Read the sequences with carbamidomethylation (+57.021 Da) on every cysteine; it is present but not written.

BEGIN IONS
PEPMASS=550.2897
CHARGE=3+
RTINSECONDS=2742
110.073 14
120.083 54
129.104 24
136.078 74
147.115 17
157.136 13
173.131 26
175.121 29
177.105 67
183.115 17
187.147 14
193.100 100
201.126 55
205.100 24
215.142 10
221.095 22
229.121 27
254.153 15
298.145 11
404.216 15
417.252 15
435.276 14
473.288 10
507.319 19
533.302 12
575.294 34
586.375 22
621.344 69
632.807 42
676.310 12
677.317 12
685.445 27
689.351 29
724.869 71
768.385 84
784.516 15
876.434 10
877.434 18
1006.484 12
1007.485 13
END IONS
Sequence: LSAIDQAEDRDLFR [99%]
Modified residues: none | Formula: C70H113N21O25 | Precursor error: +15.5 ppm | Neutral mass: 1647.847 Da | Order not shown by the fragments: Q6-D11, L12-F13
Marked peaks:
imm. F	120.083
a2	173.131
y1	175.121
b2-H2O	183.115
b2	201.126
ID internal	229.121
b3-H2O	254.153
y3	435.276
y9²⁺	575.294
y10²⁺	632.807
y11²⁺	689.351
y12²⁺	724.869
y13²⁺	768.385
Apparently also in the isolation window: ESVVVLVAQR, 2+, precursor 550.33. Ions: y4 473.288, y5 586.375, y6 685.445, y7 784.516

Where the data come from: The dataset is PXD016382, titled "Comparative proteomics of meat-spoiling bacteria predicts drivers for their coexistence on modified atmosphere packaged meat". Conditions of this sample: material: bacterial cells; medium: meat simulation medium; time: exponential growth phase. The peptides come from proteins digested with trypsin. MS instrument: Q Exactive HF-X | fragmentation: HCD.